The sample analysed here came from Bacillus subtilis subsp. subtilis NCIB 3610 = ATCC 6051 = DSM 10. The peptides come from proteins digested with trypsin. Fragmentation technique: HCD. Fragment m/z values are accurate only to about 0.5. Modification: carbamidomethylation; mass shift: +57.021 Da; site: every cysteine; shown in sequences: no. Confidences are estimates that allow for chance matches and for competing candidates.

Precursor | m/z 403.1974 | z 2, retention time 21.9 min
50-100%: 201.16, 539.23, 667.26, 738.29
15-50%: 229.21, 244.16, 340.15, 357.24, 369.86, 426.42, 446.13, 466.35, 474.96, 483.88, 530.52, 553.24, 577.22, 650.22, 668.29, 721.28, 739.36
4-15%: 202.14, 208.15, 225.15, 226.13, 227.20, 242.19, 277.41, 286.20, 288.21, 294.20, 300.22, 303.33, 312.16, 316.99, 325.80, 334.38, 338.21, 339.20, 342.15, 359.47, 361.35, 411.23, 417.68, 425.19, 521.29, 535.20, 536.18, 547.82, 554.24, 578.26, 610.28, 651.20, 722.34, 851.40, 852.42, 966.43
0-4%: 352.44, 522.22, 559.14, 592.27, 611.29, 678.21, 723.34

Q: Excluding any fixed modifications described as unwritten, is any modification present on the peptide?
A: No modifications to list.

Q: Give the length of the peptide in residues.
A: The peptide is 7 residues long.

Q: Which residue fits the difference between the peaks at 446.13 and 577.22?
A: Between the peaks lies a gap of 131.09, matching methionine (M), for which the residue mass is 131.04.

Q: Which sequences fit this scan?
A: DIMSPSR - probable

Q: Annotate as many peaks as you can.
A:
359.47 y3
446.13 y4
577.22 y5
229.21 b2
244.16 y2-H2O
559.14 y5-H2O
201.16 a2
578.26 y5+i

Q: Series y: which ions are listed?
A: y3, y4 and y5.

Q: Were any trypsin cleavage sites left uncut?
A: Count: 0.

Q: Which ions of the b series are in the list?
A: b2.

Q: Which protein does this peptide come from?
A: Putative signal peptide peptidase SppA (sppA, O34525), residues 200 to 206.